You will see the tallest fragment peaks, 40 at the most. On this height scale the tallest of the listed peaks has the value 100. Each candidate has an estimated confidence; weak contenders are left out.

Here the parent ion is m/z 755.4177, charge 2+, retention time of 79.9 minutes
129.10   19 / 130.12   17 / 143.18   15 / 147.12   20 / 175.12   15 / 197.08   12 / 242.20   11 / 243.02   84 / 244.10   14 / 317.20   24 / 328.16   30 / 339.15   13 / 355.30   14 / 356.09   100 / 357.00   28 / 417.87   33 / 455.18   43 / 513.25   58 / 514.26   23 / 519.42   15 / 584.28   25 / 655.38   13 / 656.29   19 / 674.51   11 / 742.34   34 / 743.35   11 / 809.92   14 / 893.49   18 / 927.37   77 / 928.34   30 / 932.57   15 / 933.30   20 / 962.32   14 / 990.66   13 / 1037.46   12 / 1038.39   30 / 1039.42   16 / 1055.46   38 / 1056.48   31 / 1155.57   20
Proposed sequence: (+42.01)-AELVQGQSAAPVGIK
How sure: 99%
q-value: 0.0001
Measured neutral mass: 1508.821 Da
Residues whose order the peaks leave open: A1-E2, G6-Q7, P11-V12, G13-I14
Fragment matches: 129.10 y1-H2O | 147.12 y1 | 242.20 y2-H2O | 243.02 b2 | 317.20 y3 | 328.16 a3 or y7++ | 356.09 b3 | 357.00 b3 M+1 | 455.18 b4 | 513.25 y5 | 514.26 y5 M+1 | 519.42 y11-H2O++ | 584.28 y6 | 655.38 y7 | 742.34 y8 | 743.35 y8 M+1 | 927.37 y10 | 928.34 y10 M+1 | 1037.46 y11-H2O | 1038.39 y11-NH3 | 1039.42 y11-NH3 M+1 | 1055.46 y11 | 1056.48 y11 M+1

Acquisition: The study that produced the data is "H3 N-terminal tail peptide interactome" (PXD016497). Taxonomy: Xenopus laevis. Digestion enzyme: trypsin. Recorded with HCD fragmentation (instrument: Orbitrap Fusion). Fragment masses are of low resolution, good to about 0.5 m/z.